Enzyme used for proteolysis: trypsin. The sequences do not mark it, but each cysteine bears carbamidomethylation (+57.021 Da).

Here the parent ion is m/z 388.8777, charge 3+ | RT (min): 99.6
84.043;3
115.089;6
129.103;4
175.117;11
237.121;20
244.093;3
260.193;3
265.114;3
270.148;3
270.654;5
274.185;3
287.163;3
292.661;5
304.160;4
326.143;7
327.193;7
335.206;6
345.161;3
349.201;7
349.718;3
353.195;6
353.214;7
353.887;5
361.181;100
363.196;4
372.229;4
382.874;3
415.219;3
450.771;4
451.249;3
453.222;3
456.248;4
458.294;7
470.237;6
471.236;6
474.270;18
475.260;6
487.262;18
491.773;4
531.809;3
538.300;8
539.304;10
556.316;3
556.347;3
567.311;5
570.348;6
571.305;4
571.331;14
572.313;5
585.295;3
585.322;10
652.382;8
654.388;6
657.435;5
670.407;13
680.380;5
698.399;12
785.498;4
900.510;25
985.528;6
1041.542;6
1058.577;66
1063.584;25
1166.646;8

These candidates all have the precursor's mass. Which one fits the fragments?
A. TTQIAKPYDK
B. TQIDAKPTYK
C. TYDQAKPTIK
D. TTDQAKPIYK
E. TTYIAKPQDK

C (TYDQAKPTIK). Matches (b and y ions) = 1 for A, 1 for B, 8 for C, 1 for D and 1 for E.

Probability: 0.98
Peak identities: y(9) = 1063.584; y(8) = 900.510; a(2) = 237.121; y(4) = 458.294; y(6) = 657.435; y(1)-H2O = 129.103; y(7) = 785.498; b(2) = 265.114; b(6)-H2O^2 = 345.161; y(2) = 260.193; p-H2O^3 = 382.874; imm(Q-NH3) = 84.043; b(8)^2 = 453.222